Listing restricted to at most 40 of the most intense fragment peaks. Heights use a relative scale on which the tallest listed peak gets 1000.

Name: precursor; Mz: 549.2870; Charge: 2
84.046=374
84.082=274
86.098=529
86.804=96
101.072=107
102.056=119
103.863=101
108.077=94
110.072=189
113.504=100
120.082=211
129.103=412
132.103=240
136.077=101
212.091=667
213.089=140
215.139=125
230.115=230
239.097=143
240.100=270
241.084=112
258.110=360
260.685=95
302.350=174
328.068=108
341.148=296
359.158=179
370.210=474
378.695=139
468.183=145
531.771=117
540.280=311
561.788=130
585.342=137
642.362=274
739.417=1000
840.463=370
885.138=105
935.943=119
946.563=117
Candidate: QETPGPREAL (almost certain, 99%)
PTMs: none; Precursor error: +7.4 ppm; Share of listed intensity explained: 58%; Bond coverage: 5 of 9; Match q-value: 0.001; Neutral mass: 1096.559 Da
Fragment ions:
imm(E-H2O): 84.046
imm(L/I): 86.098
a1: 101.072
imm(E): 102.056
y1: 132.103
a2: 230.115
b2-H2O: 240.100
b2-NH3: 241.084
b2: 258.110
b3-H2O: 341.148
b3: 359.158
y7++: 370.210
p-H2O++: 540.280
y5: 585.342
y6: 642.362
y7: 739.417
y8: 840.463

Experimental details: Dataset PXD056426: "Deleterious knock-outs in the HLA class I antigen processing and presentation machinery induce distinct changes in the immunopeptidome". The biological material was derived from Homo sapiens. Sample conditions: strain: HAP1; material: cultured cells; extract: HLA class I immunopeptides (W6/32 immunoprecipitation). Enzyme: none (no digestion step). Recorded with HCD fragmentation (instrument: Q Exactive HF).